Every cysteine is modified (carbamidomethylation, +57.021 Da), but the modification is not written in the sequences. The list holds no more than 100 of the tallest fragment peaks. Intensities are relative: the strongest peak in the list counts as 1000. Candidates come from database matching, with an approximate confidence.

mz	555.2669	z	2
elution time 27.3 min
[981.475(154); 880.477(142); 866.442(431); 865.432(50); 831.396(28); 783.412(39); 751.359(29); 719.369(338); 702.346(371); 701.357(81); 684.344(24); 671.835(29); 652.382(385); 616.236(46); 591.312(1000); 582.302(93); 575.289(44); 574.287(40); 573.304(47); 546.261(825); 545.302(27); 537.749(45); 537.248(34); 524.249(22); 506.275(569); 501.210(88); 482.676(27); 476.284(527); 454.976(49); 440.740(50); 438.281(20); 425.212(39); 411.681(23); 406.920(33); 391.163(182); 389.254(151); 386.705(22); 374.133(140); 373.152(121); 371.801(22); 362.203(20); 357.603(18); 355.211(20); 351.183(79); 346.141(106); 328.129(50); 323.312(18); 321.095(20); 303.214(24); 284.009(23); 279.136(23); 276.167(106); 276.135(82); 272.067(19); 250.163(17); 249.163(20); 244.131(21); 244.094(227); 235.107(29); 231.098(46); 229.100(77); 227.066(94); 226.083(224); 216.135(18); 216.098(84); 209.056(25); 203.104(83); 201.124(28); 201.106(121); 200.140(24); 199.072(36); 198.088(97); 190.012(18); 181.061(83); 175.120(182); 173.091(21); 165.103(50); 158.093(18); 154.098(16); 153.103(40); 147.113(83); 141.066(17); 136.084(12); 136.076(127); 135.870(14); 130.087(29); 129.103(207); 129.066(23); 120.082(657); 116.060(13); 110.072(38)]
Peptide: QDFQN(deam)SLTR
How sure: very strong, 99%
Modified residues: deamidation on N5; Formula: C46H72N14O18; Precursor error: +3.9 ppm; Intensity explained: 64%; Cleavages seen: 8 of 8; Species: Homo sapiens
Matched peaks:
mz,ion
591.31,y5
546.26,precursor-H2O^2
120.08,Imm-F
476.28,y4
866.44,y7
702.35,y6-NH3
719.37,y6
244.09,b2
226.08,b2-H2O
175.12,y1
391.16,b3
981.48,y8
389.25,y3
374.13,b3-NH3
373.15,b3-H2O
276.17,y2
227.07,b2-NH3
501.21,b4-H2O
216.10,a2
276.14,internal FQ
701.36,y6-H2O
351.18,y6-H2O^2
573.30,y5-H2O
616.24,b5-H2O
574.29,y5-NH3
425.21,y7-NH3^2
201.12,internal SL
158.09,y1-NH3

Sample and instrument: The specimen is from Homo sapiens. Fragmentation method: HCD.